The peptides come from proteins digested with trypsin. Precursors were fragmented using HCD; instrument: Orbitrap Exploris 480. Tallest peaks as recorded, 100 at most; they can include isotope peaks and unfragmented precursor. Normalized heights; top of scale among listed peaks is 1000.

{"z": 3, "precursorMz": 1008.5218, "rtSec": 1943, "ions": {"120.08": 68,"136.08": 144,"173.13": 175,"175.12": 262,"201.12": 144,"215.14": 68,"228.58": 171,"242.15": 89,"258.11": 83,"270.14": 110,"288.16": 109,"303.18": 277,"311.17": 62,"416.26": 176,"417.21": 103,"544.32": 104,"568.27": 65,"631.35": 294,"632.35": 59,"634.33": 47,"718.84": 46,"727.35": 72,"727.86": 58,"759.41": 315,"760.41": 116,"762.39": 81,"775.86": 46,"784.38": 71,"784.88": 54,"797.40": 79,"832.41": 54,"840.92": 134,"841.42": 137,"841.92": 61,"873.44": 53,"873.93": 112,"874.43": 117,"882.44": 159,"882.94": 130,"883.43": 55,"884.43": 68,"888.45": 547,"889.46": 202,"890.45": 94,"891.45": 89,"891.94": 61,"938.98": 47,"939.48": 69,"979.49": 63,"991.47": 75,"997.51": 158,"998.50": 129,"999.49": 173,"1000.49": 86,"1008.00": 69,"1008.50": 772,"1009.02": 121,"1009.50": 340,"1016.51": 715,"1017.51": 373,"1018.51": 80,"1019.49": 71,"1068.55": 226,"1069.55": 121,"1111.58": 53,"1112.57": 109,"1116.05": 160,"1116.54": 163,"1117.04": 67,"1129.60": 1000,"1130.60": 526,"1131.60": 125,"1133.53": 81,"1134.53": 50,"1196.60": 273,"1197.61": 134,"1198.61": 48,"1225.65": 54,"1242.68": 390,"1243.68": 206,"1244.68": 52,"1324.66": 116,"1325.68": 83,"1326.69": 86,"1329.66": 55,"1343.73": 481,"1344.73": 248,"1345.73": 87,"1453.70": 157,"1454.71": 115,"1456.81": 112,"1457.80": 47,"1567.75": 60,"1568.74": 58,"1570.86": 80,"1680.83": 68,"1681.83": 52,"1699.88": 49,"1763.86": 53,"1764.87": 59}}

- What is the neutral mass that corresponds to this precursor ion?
  3022.544 Da; that is (m/z − 1.00728) times 3.

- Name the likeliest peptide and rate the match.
    SLSFPQHSLAQQENLTILQEQSQIQR | firm, 99%

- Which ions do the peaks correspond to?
  imm(F) 120.08; a2 173.13; y1 175.12; b2 201.12; internal LT 215.14; internal LQ 242.15; internal QE 258.11; b3-H2O 270.14; b3 288.16; y2 303.18; y3 416.26; b4-H2O 417.21; y4 544.32; y5 631.35; y5 iso1 632.35; internal PQHSLA 634.33; b13-NH3²⁺ 718.84; b13²⁺ 727.35; b13²⁺ iso1 727.86; y6 759.41; y6 iso1 760.41; b14-NH3²⁺ 775.86; b14²⁺ 784.38; b14²⁺ iso1 784.88; b7 797.40; b15-NH3²⁺ 832.41; b15²⁺ 840.92; b15²⁺ iso1 841.42; b15²⁺ iso2 841.92; b16-H2O²⁺ 882.44; b16-H2O²⁺ iso1 882.94; b8 884.43; y7 888.45; y7 iso1 889.46; y7 iso2 890.45; b17-H2O²⁺ 938.98; b17-NH3²⁺ 939.48; b9-H2O 979.49; b9 997.51; y8-NH3 999.49; y8-NH3 iso1 1000.49; y8 1016.51; y8 iso1 1017.51; y8 iso2 1018.51; b10 1068.55; b10 iso1 1069.55; y9-H2O 1111.58; y9-NH3 1112.57; y9 1129.60; y9 iso1 1130.60; y9 iso2 1131.60; b11 1196.60; b11 iso1 1197.61; b11 iso2 1198.61; y10-NH3 1225.65; y10 1242.68; y10 iso1 1243.68; y10 iso2 1244.68; b12 1324.66; y11-NH3 1326.69; y11 1343.73; y11 iso1 1344.73; y11 iso2 1345.73; b13 1453.70; b13 iso1 1454.71; y12 1456.81; y12 iso1 1457.80; b14 1567.75; b14 iso1 1568.74; y13 1570.86; b15 1680.83; b15 iso1 1681.83; y14 1699.88; b16-H2O 1763.86; b16-H2O iso1 1764.87

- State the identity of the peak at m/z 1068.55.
  Assignment for m/z 1068.55: b10, i.e. the first 10 residues (SLSFPQHSLA), charge 1+.

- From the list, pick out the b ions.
  b2, b3, b7, b8, b9, b10, b11, b12, b13, b14 and b15.